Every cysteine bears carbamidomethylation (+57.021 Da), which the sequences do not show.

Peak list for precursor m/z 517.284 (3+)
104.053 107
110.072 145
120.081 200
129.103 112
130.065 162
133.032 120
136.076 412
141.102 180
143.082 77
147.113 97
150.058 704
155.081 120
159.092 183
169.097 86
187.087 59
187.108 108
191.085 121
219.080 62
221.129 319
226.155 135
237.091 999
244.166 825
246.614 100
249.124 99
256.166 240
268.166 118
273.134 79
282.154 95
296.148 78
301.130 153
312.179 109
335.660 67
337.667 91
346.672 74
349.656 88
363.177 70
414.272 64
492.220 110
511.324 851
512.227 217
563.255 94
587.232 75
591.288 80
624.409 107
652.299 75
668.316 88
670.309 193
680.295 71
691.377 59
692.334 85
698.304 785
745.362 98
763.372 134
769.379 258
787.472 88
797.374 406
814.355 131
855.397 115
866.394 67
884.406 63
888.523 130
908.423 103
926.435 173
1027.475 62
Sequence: APAGHEVTYLPGLPK
How sure: 0.99
Competing matches: none close
Mods: none
Chemical formula: C72H112N18O20
Calculated mass: 1548.8300 Da
Cleavages seen: 9 of 14
Precursor neutral mass: 1548.830 Da
Cleavage: one end was not made by the enzyme
Annotated peaks: 110.07 (imm(H)); 129.10 (y1-18); 136.08 (imm(Y)); 141.10 (a2); 147.11 (y1); 169.10 (b2); 226.16 (y2-18); 244.17 (y2); 256.17 (y5(2+)); 268.17 (LPG internal); 363.18 (PAGH internal); 414.27 (y4); 492.22 (PAGHE internal); 511.32 (y5); 563.26 (b6); 591.29 (PAGHEV internal); 624.41 (y6); 691.38 (y13(2+)); 745.36 (b8-18); 763.37 (b8); 787.47 (y7); 888.52 (y8); 908.42 (b9-18); 926.44 (b9)

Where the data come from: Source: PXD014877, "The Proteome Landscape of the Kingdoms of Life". Digestion was done with trypsin. For these measurements the instrument was Q Exactive and fragmentation was done by HCD.